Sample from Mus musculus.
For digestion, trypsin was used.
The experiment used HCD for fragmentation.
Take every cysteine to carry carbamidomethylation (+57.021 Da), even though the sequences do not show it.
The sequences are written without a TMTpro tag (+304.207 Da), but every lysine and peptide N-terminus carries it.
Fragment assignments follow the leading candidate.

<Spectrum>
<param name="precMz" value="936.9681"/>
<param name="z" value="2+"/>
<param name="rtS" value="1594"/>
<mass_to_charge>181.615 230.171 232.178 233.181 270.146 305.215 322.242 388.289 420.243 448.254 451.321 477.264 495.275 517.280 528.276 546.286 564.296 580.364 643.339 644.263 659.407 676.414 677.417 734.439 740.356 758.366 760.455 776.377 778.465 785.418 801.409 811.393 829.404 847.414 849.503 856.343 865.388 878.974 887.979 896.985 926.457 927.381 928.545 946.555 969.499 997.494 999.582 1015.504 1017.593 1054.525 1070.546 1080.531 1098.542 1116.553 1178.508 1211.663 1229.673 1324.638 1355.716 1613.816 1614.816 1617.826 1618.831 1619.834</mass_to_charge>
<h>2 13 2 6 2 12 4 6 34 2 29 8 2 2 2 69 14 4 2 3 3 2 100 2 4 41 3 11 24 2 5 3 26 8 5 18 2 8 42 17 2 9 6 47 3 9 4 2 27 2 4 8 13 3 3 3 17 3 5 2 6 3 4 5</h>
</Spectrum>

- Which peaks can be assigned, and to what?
  270.146: PAT internal, 305.215: whole tag, 420.243: b1, 451.321: y1, 477.264: b2, 546.286: b3-H3PO4, 580.364: y2, 643.339: b4-H3PO4, 644.263: b3, 659.407: y3-H2O, 677.417: y3, 758.366: b5-H3PO4, 760.455: y4-H2O, 778.465: y4, 829.404: b6-H3PO4, 849.503: y5, 856.343: b5, 887.979: parent-H3PO4^2+, 926.457: b7-H3PO4, 927.381: b6, 928.545: y6-H2O, 946.555: y6, 997.494: b8-H3PO4, 999.582: y7-H2O, 1017.593: y7, 1098.542: b9-H3PO4, 1178.508: b9-H2O, 1211.663: y9-H2O, 1229.673: y9, 1324.638: b11-H3PO4, 1355.716: y11-H3PO4

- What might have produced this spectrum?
  - DGS[+79.9663]PDAPATPEK [99%]

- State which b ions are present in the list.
  b1, b2, b3, b5 and b6.